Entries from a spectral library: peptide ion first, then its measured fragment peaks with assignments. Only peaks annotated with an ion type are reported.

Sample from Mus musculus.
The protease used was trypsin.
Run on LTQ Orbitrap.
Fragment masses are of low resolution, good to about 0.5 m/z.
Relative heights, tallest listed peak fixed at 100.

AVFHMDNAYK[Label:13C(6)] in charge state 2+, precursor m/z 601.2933
427.20 12 a4
442.86 55 y7^2
455.13 5 b4
501.22 28 y4
516.16 100 y8^2
616.22 13 y5
701.26 16 b6
747.23 54 y6
748.24 13 y6 13C
815.39 5 b7
884.30 33 y7
885.22 10 y7 13C
886.27 19 b8
1031.32 17 y8
1049.28 20 b9
1050.26 12 b9 13C
Confidence: 0.99

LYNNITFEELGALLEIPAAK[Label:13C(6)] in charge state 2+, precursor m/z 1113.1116
392.22 55 y4
505.23 25 b4 or y5
601.29 7 b5-17
618.44 8 b5
634.44 21 y6
747.61 32 y7
849.40 6 b7-17
860.66 30 y8
866.33 6 b7
931.62 26 y9
978.30 5 b8-17
988.58 49 y10
989.63 6 y10 13C
1101.59 14 y11
1220.51 16 b10-17
1230.71 12 y12
1237.49 21 b10
1276.50 6 b11-18
1277.56 7 b11-17
1294.57 13 b11
1347.73 5 b12-18
1348.65 11 b12-17
1359.83 23 y13
1365.62 24 b12
1366.75 4 b12 13C
1460.69 8 b13-18
1461.75 14 b13-17
1478.61 32 b13
1479.79 8 b13 13C
1506.89 15 y14
1574.70 9 b14-17
1591.89 27 b14
1607.96 33 y15
1608.94 10 y15 13C
1703.96 12 y16-17 or b15-17
1720.81 38 y16 or b15
1815.86 14 b16-18
1816.91 27 b16-17 or y17-18
1833.80 100 b16
Confidence: 0.99

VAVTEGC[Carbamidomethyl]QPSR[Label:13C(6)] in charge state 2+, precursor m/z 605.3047
270.20 6 b3
365.20 59 y3
371.17 7 b4
420.18 4 y7^2
470.68 10 y8^2
482.20 14 b5-18
483.11 2 b5-18 13C
493.31 15 y4
500.10 18 b5
511.22 11 y9-18^2
520.26 61 y9^2
555.79 7 y10^2
557.25 4 b6
596.29 55 precursor-18^2
653.15 16 y5
693.34 2 y6-17
699.23 4 b7-18
710.32 100 y6
717.40 5 b7
839.34 56 y7
845.27 41 b8
940.35 98 y8
1029.37 9 b10
1039.43 14 y9
Confidence: 0.99

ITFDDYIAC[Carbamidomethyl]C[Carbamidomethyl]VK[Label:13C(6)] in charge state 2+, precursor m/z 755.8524
412.36 18 y3
477.08 19 b4
572.24 66 y4
574.33 11 b5-18
625.17 24 y5-18
643.35 100 y5
648.79 34 y10^2
850.20 18 b7-18
851.29 12 b7-18 13C
868.18 20 b7
919.33 38 y7
921.27 21 b8-18
1034.49 35 y8
1099.57 13 b9
1149.44 25 y9
1150.60 13 y9 13C
1296.47 46 y10
1340.45 10 b11-18
Confidence: 0.99

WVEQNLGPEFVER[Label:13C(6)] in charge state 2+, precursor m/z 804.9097
258.29 5 a2
286.19 5 b2
310.18 4 y2
409.30 9 y3
556.34 9 y4
640.38 6 b5-17
662.40 5 y11^2
753.39 17 b6-17
770.43 13 b6
782.44 39 y6
839.45 100 y7
952.64 15 y8
1066.80 18 y9
1194.65 13 y10
1299.71 5 b11
1323.85 21 y11
Confidence: 0.99

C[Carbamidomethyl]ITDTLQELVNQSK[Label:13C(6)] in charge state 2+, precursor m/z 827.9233
482.26 97 y4
581.31 44 y5
694.36 39 y6
951.62 26 y8
961.30 31 b8
1047.53 54 y9-17
1048.45 32 y9-17 13C
1064.40 34 y9
1074.46 35 b9
1155.66 37 b10-18
1165.46 32 y10
1173.48 100 b10
1280.51 37 y11
1381.57 34 y12
Confidence: 0.99